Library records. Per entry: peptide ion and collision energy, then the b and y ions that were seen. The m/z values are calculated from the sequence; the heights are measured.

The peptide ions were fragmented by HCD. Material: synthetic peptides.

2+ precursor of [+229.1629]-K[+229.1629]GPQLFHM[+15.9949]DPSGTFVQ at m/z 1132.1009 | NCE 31
- 147.0764 | 580 y1
- 246.1448 | 580 y2
- 393.2133 | 290 y3
- 551.2824 | 145 y5
- 587.4281 | 3914 b1
- 644.4496 | 1160 b2
- 707.4075 | 1594 b8++
- 735.3672 | 6377 y7
- 764.9210 | 10000 b9++
- 813.4473 | 435 b10++
- 850.3941 | 580 y8
- 856.9634 | 1014 b11++
- 869.5609 | 1594 b4
- 885.4741 | 870 b12++
- 935.9979 | 1449 b13++
- 982.6450 | 2319 b5
- 997.4295 | 145 y9
- 1009.5321 | 3188 b14++
- 1059.0663 | 3623 b15++
- 1129.7134 | 3333 b6
- 1134.4884 | 724 y10
- 1266.7723 | 2174 b7
- 1281.5569 | 290 y11
- 1413.8077 | 290 b8
- 1528.8346 | 1594 b9
- 1676.7737 | 145 y15

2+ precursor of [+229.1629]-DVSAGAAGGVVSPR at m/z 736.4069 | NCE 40
- 175.1190 | 1600 y1
- 272.1717 | 2600 y2
- 345.1971 | 10000 b1
- 359.2037 | 1000 y3
- 444.2656 | 2600 b2
- 531.2976 | 2300 b3
- 557.3406 | 200 y5
- 602.3347 | 1200 b4
- 614.3621 | 300 y6
- 659.3562 | 2100 b5
- 671.3835 | 600 y7
- 730.3933 | 2400 b6
- 742.4206 | 700 y8
- 801.4304 | 1100 b7
- 813.4577 | 500 y9
- 858.4518 | 800 b8
- 870.4792 | 1400 y10
- 915.4733 | 3401 b9
- 941.5163 | 1000 y11
- 1014.5417 | 1300 b10
- 1028.5483 | 2100 y12
- 1113.6101 | 400 b11
- 1127.6167 | 2400 y13
- 1200.6422 | 100 b12
- 1297.6949 | 300 b13

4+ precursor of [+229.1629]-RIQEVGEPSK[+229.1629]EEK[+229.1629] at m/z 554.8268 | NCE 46
- 193.6393 | 3201 b1++
- 250.1813 | 900 b2++
- 314.2106 | 1500 b3++
- 376.2757 | 8501 y1
- 378.7319 | 7202 b4++
- 386.2713 | 2600 b1
- 428.2661 | 2100 b5++
- 456.7769 | 3201 b6++
- 496.3130 | 1100 y4++
- 499.3554 | 3701 b2
- 505.3183 | 6602 y2
- 521.2982 | 5898 b7++
- 539.8290 | 2200 y5++
- 569.8245 | 1899 b8++
- 588.3555 | 10000 y6++
- 614.3438 | 700 b12+++
- 627.4139 | 1000 b3
- 634.3609 | 7900 y3
- 681.3875 | 2600 y8++
- 756.4565 | 3999 b4
- 855.5250 | 800 b5
- 912.5464 | 2300 b6
- 1041.5890 | 4299 b7
- 1225.6738 | 800 b9

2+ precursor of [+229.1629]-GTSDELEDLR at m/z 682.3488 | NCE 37
- 175.1190 | 2200 y1
- 287.1917 | 400 b1
- 288.2030 | 10000 y2
- 388.2393 | 400 b2
- 403.2299 | 500 y3
- 475.2714 | 300 b3
- 590.2983 | 2400 b4
- 645.3566 | 400 y5
- 719.3409 | 2200 b5
- 774.3992 | 900 y6
- 832.4250 | 900 b6
- 889.4261 | 100 y7
- 961.4676 | 700 b7
- 976.4582 | 200 y8
- 1076.4945 | 3401 b8
- 1077.5059 | 1801 y9

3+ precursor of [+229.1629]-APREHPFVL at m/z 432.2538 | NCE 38
- 132.1019 | 700 y1
- 231.1703 | 300 y2
- 277.6842 | 300 b3++
- 301.2073 | 400 b1
- 342.2055 | 1200 b4++
- 410.7350 | 10000 b5++
- 459.2614 | 1700 b6++
- 532.7956 | 2100 b7++
- 582.3298 | 100 b8++
- 683.4038 | 200 b4
- 820.4627 | 200 b5

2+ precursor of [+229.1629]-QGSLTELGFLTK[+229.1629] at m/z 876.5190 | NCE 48
- 358.2288 | 10000 b1
- 376.2757 | 7900 y1
- 415.2502 | 5601 b2
- 477.3234 | 4299 y2
- 502.2823 | 9102 b3
- 590.4075 | 1500 y3
- 615.3663 | 3601 b4
- 716.4140 | 3201 b5
- 737.4759 | 600 y4
- 794.4974 | 1000 y5
- 845.4566 | 3799 b6
- 907.5814 | 400 y6
- 958.5406 | 900 b7
- 1015.5621 | 1300 b8
- 1036.6240 | 200 y7
- 1162.6306 | 200 b9

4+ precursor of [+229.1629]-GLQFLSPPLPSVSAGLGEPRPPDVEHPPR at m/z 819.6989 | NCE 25
- 528.3343 | 435 b3
- 648.8440 | 435 y11++
- 675.4027 | 1087 b4
- 698.6957 | 1522 y20+++
- 741.8760 | 652 y13++
- 788.4868 | 1305 b5
- 798.4181 | 652 y14++
- 801.0923 | 10000 y23+++
- 826.9288 | 870 y15++
- 830.1030 | 652 y24+++
- 862.4474 | 435 y16++
- 875.5188 | 5654 b6
- 905.9634 | 1087 y17++
- 955.4976 | 217 y18++
- 999.0136 | 217 y19++
- 1047.5399 | 3914 y20++
- 1104.0820 | 217 y21++
- 1152.6084 | 1957 y22++
- 1182.7084 | 1087 b9
- 1201.1348 | 1957 y23++
- 1244.6508 | 652 y24++

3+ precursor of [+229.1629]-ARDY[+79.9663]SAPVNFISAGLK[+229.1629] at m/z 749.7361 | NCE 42
- 229.1579 | 300 b2++
- 286.6713 | 1400 b3++
- 301.2073 | 400 b1
- 376.2757 | 8198 y1
- 408.1862 | 600 b4++
- 451.7022 | 2400 b5++
- 457.3084 | 600 b2
- 487.2207 | 7998 b6++
- 489.3598 | 2200 y2
- 535.7471 | 4199 b7++
- 546.3813 | 6899 y3
- 572.3354 | 1100 b3
- 585.2813 | 3401 b8++
- 617.4184 | 4099 y4
- 642.3028 | 10000 b9++
- 704.4504 | 9800 y5
- 715.8370 | 1100 b10++
- 815.3651 | 200 b4
- 817.5345 | 1700 y6
- 902.3971 | 600 b5
- 964.6029 | 400 y7
- 973.4342 | 3501 b6
- 1078.6458 | 300 y8
- 1169.5553 | 600 b8
- 1283.5983 | 1100 b9
- 1430.6667 | 100 b10

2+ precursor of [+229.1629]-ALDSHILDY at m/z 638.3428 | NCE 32
- 182.0812 | 200 y1
- 297.1081 | 500 y2
- 301.2073 | 100 b1
- 377.2083 | 10000 b5++
- 410.1922 | 200 y3
- 414.2914 | 100 b2
- 433.7503 | 2800 b6++
- 490.2923 | 700 b7++
- 529.3184 | 2100 b3
- 547.8058 | 2700 b8++
- 616.3503 | 4399 b4
- 747.3672 | 100 y6
- 753.4092 | 4299 b5
- 866.4933 | 500 b6

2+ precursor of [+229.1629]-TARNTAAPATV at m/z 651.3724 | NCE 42
- 118.0863 | 1300 y1
- 219.1339 | 7300 y2
- 290.1711 | 400 y3
- 331.2179 | 1200 b1
- 387.2238 | 6001 y4
- 402.2550 | 1100 b2
- 422.7455 | 5298 b6++
- 458.2609 | 10000 y5
- 506.7905 | 10000 b8++
- 542.3090 | 6602 b9++
- 558.3561 | 600 b3
- 592.8329 | 2100 b10++
- 672.3990 | 500 b4
- 773.4467 | 1100 b5
- 844.4838 | 3301 b6
- 900.4897 | 300 y9
- 915.5209 | 6401 b7
- 971.5269 | 500 y10
- 1012.5737 | 500 b8
- 1083.6108 | 1100 b9